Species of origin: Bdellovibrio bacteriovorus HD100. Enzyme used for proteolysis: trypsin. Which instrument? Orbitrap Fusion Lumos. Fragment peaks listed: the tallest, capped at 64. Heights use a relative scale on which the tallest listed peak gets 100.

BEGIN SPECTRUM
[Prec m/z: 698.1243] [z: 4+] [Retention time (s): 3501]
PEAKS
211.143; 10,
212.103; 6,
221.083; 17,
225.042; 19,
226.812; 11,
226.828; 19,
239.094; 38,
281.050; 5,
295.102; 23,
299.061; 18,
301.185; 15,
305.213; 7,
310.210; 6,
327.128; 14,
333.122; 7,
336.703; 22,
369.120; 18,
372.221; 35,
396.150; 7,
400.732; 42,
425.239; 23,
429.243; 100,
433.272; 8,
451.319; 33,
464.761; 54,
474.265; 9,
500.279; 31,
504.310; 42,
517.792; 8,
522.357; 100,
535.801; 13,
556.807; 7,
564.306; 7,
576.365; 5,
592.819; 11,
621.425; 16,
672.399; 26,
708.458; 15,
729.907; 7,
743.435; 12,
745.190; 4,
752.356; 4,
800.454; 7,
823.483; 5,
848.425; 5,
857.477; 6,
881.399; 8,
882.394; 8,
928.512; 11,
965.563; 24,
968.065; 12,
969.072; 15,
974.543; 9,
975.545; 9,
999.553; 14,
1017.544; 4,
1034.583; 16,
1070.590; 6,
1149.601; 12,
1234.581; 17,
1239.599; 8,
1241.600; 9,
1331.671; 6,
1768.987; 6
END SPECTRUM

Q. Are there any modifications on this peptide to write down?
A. Yes, the peptide carries a TMTpro tag on the N-terminus, oxidation on M14 and a TMTpro tag on K25.

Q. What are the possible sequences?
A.
1) (+304.21)-GAAPAAGGAAAGGM(+15.99)PLVDPNDSVAK(+304.21)	near certain, 99%

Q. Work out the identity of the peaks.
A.
cleaved tag 305.21
int PLV 310.21
int DPN 327.13
int AGGM(+15.99) 333.12
int PLVD 425.24
b2 433.27
y1 451.32
b3 504.31
y7++ 517.79
y2 522.36
y3 621.43
b5 672.40
y4 708.46
y11++ 729.91
b6 743.44
b7 800.45
y5 823.48
b8 857.48
b9 928.51
b10 999.55
y7-NH3 1017.54
y7 1034.58
b11 1070.59
y8 1149.60
b14 1331.67

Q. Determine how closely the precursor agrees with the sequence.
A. The m/z should be 698.1241 in theory, so the error is +0.2 ppm.

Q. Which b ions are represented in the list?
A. b2, b3, b5, b6, b7, b8, b9, b10, b11 and b14.